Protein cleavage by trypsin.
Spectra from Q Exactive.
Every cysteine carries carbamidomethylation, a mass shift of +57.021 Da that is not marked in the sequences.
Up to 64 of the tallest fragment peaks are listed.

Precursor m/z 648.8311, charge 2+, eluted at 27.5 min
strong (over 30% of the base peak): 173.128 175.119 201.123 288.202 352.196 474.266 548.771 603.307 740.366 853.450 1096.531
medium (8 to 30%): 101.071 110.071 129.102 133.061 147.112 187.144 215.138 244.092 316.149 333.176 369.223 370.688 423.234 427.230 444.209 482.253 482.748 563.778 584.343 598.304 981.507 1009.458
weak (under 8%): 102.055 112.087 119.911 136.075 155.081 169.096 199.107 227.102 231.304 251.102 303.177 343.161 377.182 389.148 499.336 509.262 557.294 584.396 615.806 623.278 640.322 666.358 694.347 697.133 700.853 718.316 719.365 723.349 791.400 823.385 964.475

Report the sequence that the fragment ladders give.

The precursor has m/z 648.8311 and charge 2+, which gives a neutral mass of 1295.648 Da.

The y series is read from the C-terminus and starts from water plus a proton (19.018):
y1 175.119: +156.101 = R
y2 288.202: +113.083 = L/I
y? 474.266: +186.064 = maybe W, or A + D, or E + G; order not shown
y? 603.307: +129.041 = E
y? 740.366: +137.059 = H
y? 853.450: +113.084 = L/I
y? 981.507: +128.057 = Q
y? 1096.531: +115.024 = D
Gap between the last y ion and the whole peptide (MH+): 200.12 = maybe L/I + S, or T + V; order not shown

Start at 1.007 (a proton) and follow the b series from the N-terminus:
b2 201.123: +200.116 = maybe L/I + S, or T + V; order not shown
b3 316.149: +115.026 = D
b4 444.209: +128.060 = Q
b5 557.294: +113.085 = L/I
b6 694.347: +137.053 = H
b7 823.385: +129.038 = E
b? 1009.458: +186.073 = maybe W, or A + D, or E + G; order not shown
Remainder from the last b ion to MH+ minus water: 269.19 = maybe L/I + R; order not shown

Putting the steps together: [200.116 Da]DQLHE[186.073 Da]LR. This is not a full sequence. L is written for L/I.

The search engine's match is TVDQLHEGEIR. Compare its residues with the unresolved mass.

200.116 Da is TV, whose residues add up to 200.116.
186.073 Da is GE, whose residues add up to 186.064.
The whole peptide comes to 1295.647 Da, against 1295.648 measured.

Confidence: 0.99
Peak assignments: y6 at 740.366; a2 at 173.128; y2 at 288.202; b2 at 201.123; y9++ at 548.771; y9 at 1096.531; y7 at 853.450; y5 at 603.307; y4 at 474.266; y1 at 175.119; int. DQ at 244.092; immonium Q at 101.071; y8-NH3++ at 482.748; immonium H at 110.071; b3 at 316.149; b4 at 444.209; y8 at 981.507; y6++ at 370.688; y8-H2O++ at 482.253; y10++ at 598.304; b9 at 1009.458; y7++ at 427.230; b5 at 557.294; b6 at 694.347; immonium R-NH3 at 112.087; int. VDQ at 343.161; b7 at 823.385; immonium E at 102.055; a6 at 666.358; y8-NH3 at 964.475